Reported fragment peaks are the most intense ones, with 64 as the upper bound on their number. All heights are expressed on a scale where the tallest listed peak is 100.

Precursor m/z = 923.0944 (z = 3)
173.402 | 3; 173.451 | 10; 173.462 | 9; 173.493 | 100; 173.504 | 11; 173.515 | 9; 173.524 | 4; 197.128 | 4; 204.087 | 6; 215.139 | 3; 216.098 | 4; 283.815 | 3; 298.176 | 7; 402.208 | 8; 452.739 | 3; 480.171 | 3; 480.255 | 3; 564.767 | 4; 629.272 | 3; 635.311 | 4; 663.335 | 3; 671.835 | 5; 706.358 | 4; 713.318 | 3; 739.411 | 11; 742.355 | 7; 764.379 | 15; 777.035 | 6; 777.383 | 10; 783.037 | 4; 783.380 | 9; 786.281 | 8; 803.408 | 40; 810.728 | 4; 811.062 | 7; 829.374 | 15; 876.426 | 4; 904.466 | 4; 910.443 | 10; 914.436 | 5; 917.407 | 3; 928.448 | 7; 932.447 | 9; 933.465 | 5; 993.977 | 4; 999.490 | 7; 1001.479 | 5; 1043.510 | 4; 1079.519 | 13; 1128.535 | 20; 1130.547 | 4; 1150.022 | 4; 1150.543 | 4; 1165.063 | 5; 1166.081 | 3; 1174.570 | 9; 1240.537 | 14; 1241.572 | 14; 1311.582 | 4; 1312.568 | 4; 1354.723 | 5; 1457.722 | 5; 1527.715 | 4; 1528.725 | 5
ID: AYHEQLSVAEITNAC[Carboxymethyl]FEPANQM[Oxidation]VK (secure)
Modified residues: carboxymethylation on C15 and oxidation on M22
Formula: C119H183N31O41S2
Theoretical neutral mass: 2766.2629 Da
Mass error: -0.6 ppm
Bond coverage: 14 of 23
Neutral mass: 2766.261 Da
Marked peaks: 402.208 is y7^2; 564.767 is b10^2; 629.272 is b5; 635.311 is y5; 663.335 is b12-17^2; 671.835 is b12^2; 706.358 is y6; 713.318 is y12^2; 739.411 is y7-64; 742.355 is b6; 764.379 is b14^2; 803.408 is y7; 829.374 is b7; 910.443 is b8-18; 914.436 is y8-18; 917.407 is parent-17^3; 928.448 is b8; 932.447 is y8; 999.490 is b9; 1079.519 is y9; 1128.535 is b10; 1240.537 is y10; 1311.582 is y11; 1527.715 is b14; 1528.725 is b14 13C

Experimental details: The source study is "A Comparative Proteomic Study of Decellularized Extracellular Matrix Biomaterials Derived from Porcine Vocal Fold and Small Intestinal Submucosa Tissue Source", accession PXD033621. Biological source: Sus scrofa. Experimental condition: material: vocal fold; treatment: decellularized. The digest was prepared with trypsin. Instrument of acquisition: Orbitrap Fusion.